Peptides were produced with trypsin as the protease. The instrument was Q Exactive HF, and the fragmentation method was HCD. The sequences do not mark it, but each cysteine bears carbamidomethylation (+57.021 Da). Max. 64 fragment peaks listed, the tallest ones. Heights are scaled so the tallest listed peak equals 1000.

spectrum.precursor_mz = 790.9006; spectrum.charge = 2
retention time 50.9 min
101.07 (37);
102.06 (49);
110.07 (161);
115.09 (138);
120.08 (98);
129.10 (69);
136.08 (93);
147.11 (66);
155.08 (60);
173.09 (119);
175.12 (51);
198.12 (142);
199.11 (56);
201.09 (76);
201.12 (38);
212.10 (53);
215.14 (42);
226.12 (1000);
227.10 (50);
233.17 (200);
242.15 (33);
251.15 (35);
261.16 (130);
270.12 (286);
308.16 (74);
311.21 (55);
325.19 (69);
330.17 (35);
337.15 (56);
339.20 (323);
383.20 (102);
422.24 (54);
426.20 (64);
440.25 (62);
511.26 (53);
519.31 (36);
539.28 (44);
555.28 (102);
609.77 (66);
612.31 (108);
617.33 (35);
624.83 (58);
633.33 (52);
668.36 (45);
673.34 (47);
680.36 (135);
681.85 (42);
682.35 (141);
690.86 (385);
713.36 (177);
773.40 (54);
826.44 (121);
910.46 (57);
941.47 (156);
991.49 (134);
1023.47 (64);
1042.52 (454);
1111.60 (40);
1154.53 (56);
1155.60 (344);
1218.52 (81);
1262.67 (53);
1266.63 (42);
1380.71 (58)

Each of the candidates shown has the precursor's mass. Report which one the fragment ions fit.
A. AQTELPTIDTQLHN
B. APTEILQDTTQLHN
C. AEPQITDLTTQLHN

Choice C, AEPQITDLTTQLHN. Matched b and y fragment ions: 5 for A, 5 for B and 14 for C.

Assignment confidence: 0.99
Assignments:
m/z 270.12: y(2)
m/z 383.20: y(3)
m/z 511.26: y(4)
m/z 612.31: y(5)
m/z 713.36: y(6)
m/z 826.44: y(7)
m/z 941.47: y(8)
m/z 1042.52: y(9)
m/z 1155.60: y(10)
m/z 1380.71: y(12)
m/z 690.86: y(12)++
m/z 201.09: b(2)
m/z 426.20: b(4)
m/z 539.28: b(5)
m/z 1266.63: y(11)-NH3
m/z 633.33: y(11)-H2O++
m/z 681.85: y(12)-H2O++
m/z 682.35: y(12)-NH3++
m/z 173.09: a(2)
m/z 198.12: internal-PQ-CO
m/z 199.11: internal-EP-CO
m/z 215.14: internal-IT
m/z 226.12: internal-PQ
m/z 227.10: internal-EP
m/z 242.15: internal-QI
m/z 251.15: internal-LH
m/z 330.17: internal-ITD
m/z 339.20: internal-PQI
m/z 440.25: internal-PQIT
m/z 555.28: internal-PQITD
m/z 668.36: internal-PQITDL
m/z 101.07: immonium Q
m/z 102.06: immonium E
m/z 110.07: immonium H